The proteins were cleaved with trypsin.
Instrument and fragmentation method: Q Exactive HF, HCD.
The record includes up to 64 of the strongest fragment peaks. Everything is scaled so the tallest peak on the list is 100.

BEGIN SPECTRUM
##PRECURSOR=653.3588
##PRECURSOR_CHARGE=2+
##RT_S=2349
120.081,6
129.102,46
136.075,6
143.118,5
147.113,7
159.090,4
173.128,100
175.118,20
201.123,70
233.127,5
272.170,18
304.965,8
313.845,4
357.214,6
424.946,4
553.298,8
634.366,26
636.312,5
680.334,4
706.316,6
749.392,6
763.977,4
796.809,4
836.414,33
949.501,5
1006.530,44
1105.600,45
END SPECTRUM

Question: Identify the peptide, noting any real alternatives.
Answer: TVVGLSDAYKPR (near certain, 99%)

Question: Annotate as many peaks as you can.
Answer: Y immonium (136.075), a2 (173.128), y1 (175.118), b2 (201.123), y2 (272.170), b4 (357.214), y10²⁺ (553.298), y5 (634.366), y6 (749.392), y7 (836.414), y8 (949.501), y9 (1006.530), y10 (1105.600)

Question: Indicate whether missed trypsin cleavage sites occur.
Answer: None.

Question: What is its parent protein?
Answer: Coiled-coil domain-containing protein 93 (Ccdc93, Q7TQK5), residues 168 to 179.

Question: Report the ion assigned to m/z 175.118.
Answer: It is y1 at m/z 175.118: the last residue (R), charge 1+.